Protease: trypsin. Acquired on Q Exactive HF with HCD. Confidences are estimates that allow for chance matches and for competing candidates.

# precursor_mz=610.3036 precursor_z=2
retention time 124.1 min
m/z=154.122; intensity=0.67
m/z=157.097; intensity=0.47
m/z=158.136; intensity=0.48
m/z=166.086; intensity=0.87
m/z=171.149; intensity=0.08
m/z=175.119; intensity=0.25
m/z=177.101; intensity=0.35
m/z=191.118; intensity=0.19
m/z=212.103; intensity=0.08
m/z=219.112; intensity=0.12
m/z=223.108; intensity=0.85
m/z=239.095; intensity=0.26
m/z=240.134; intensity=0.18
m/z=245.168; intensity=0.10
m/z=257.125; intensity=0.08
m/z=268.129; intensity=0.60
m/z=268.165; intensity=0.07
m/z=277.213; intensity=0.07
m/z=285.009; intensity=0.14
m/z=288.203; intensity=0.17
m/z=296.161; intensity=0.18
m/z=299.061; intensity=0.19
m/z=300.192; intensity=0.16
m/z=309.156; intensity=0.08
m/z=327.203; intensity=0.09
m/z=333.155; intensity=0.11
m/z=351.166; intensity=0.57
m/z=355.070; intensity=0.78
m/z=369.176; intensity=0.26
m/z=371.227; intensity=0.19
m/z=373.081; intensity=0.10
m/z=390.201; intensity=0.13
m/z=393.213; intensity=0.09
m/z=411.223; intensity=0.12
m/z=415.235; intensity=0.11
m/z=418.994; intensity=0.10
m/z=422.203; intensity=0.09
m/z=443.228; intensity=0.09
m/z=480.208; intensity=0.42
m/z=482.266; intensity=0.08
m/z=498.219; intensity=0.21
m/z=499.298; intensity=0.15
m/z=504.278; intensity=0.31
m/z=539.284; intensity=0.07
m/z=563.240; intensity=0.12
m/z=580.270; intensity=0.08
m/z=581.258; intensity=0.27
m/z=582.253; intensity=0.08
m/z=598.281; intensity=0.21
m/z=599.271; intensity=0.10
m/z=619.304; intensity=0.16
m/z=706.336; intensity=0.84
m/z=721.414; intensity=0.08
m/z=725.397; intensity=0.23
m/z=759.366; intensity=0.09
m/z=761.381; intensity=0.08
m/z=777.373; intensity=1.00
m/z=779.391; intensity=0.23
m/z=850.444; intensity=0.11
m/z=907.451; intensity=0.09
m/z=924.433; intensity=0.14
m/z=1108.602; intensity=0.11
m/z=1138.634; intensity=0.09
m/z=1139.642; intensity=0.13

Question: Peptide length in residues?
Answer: Residue count: 11.

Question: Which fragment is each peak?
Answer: y1 at 175.119 | a3 at 268.165 | y2 at 288.203 | b3 at 296.161 | a4 at 415.235 | b4 at 443.228 | y4 at 504.278 | y5 at 619.304 | y6 at 706.336 | y7-H2O at 759.366 | y7 at 777.373 | y8 at 924.433

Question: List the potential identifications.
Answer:
1. (-17.03)-QIAFASDSELR, near certain, 99%

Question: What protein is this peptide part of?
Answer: MoxR domain-containing protein (CHLRE_15g644051v5, A0A2K3CWY8), residues 102 to 112.